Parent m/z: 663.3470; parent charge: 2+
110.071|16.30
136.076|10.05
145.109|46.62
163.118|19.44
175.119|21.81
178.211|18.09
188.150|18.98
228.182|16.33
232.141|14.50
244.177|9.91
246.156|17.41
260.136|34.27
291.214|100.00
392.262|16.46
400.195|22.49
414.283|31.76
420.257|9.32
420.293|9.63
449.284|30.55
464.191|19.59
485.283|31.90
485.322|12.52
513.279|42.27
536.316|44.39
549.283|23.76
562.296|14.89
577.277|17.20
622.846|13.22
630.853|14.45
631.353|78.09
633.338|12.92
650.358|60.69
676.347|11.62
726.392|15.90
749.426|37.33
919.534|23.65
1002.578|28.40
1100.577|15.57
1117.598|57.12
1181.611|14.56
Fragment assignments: 291.21 -> y1, 392.26 -> y2, 449.28 -> y3, 536.32 -> y4, 650.36 -> y5, 749.43 -> y6, 919.53 -> y8, 260.14 -> b1, 464.19 -> b3, 577.28 -> b4, 676.35 -> b5, 633.34 -> y5-17, 400.20 -> b3-64, 513.28 -> b4-64, 726.39 -> b6-64, 232.14 -> a1, 549.28 -> a4, 631.35 -> precursor-64(2+), 145.11 -> whole tag
Candidate: [iTRAQ4plex]-DM[Oxidation]GLVNSGTK[iTRAQ4plex] (confidence 0.90)
Modified residues: an iTRAQ 4-plex tag on the N-terminus, oxidation on M2 and an iTRAQ 4-plex tag on K10; Formula: C49[13C]6H96N14[15N]2O19S; Theoretical neutral mass: 1324.6900 Da; Mass error: -8.0 ppm; Explained intensity: 62%; Bonds covered: 9 of 9

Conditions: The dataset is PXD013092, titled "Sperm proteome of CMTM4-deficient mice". Taxonomy: Mus musculus. Conditions of this sample: material: sperm; itraq mix: Cmtm4 knockout and wild type. Digestion was done with trypsin. Recorded on Q Exactive.